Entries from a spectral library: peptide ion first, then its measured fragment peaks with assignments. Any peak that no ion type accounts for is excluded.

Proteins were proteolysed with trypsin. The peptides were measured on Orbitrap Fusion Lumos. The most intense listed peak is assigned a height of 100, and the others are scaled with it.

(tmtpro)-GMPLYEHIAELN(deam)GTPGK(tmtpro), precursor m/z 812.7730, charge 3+
mz 110.071 | i 40 | assignment H immonium
mz 136.075 | i 9 | assignment Y immonium
mz 267.108 | i 5 | assignment int. EH
mz 303.199 | i 5 | assignment y3^2
mz 305.214 | i 10 | assignment tag ion
mz 362.236 | i 7 | assignment b1
mz 451.319 | i 19 | assignment y1
mz 465.281 | i 5 | assignment a2
mz 493.276 | i 23 | assignment b2
mz 508.340 | i 6 | assignment y2
mz 566.791 | i 97 | assignment b7^2
mz 605.393 | i 80 | assignment y3
mz 623.334 | i 26 | assignment b8^2
mz 658.851 | i 30 | assignment b9^2
mz 703.412 | i 45 | assignment b4
mz 706.441 | i 11 | assignment y4
mz 723.373 | i 36 | assignment b10^2
mz 763.462 | i 30 | assignment y5
mz 779.915 | i 11 | assignment b11^2
mz 860.479 | i 7 | assignment y6-H2O
mz 866.477 | i 19 | assignment b5
mz 878.488 | i 32 | assignment y6
mz 991.576 | i 9 | assignment y7
mz 995.518 | i 100 | assignment b6
mz 1120.613 | i 8 | assignment y8
mz 1132.576 | i 8 | assignment b7
mz 1191.649 | i 19 | assignment y9
Match confidence: firm, 99%

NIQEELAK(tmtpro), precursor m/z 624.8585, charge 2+
mz 200.139 | i 49 | assignment a2
mz 228.134 | i 19 | assignment b2
mz 230.113 | i 5 | assignment int. QE-CO
mz 240.097 | i 7 | assignment int. QE-H2O
mz 258.108 | i 18 | assignment int. QE
mz 305.214 | i 5 | assignment tag ion
mz 339.165 | i 5 | assignment b3-NH3
mz 356.192 | i 18 | assignment b3
mz 369.141 | i 10 | assignment int. QEE-H2O
mz 387.150 | i 19 | assignment int. QEE
mz 451.319 | i 80 | assignment y1
mz 485.234 | i 8 | assignment b4
mz 500.233 | i 3 | assignment int. IQEE
mz 502.289 | i 16 | assignment y6-H2O^2
mz 522.356 | i 100 | assignment y2
mz 597.249 | i 3 | assignment b5-NH3
mz 614.278 | i 4 | assignment b5
mz 635.440 | i 51 | assignment y3
mz 746.469 | i 7 | assignment y4-H2O
mz 764.482 | i 35 | assignment y4
mz 875.516 | i 5 | assignment y5-H2O
mz 893.525 | i 27 | assignment y5
mz 1003.569 | i 3 | assignment y6-H2O
mz 1004.555 | i 7 | assignment y6-NH3
mz 1021.584 | i 9 | assignment y6
Match confidence: firm, 99%

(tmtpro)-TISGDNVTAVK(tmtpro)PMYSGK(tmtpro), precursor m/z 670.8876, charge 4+
mz 305.216 | i 49 | assignment tag ion
mz 406.266 | i 27 | assignment b1
mz 451.321 | i 60 | assignment y1
mz 508.341 | i 34 | assignment y2
mz 519.346 | i 40 | assignment b2
mz 595.374 | i 36 | assignment y3
mz 603.414 | i 19 | assignment int. AVK(tmtpro)
mz 606.381 | i 22 | assignment b3
mz 704.462 | i 49 | assignment int. TAVK(tmtpro)
mz 709.918 | i 32 | assignment y7^2
mz 758.438 | i 44 | assignment y4
mz 759.450 | i 22 | assignment y8^2
mz 778.429 | i 83 | assignment b5
mz 845.495 | i 36 | assignment y10^2
mz 848.000 | i 17 | assignment b11^2
mz 892.472 | i 100 | assignment b6
mz 986.531 | i 92 | assignment y6
mz 1163.612 | i 20 | assignment b9
Match confidence: good, 90%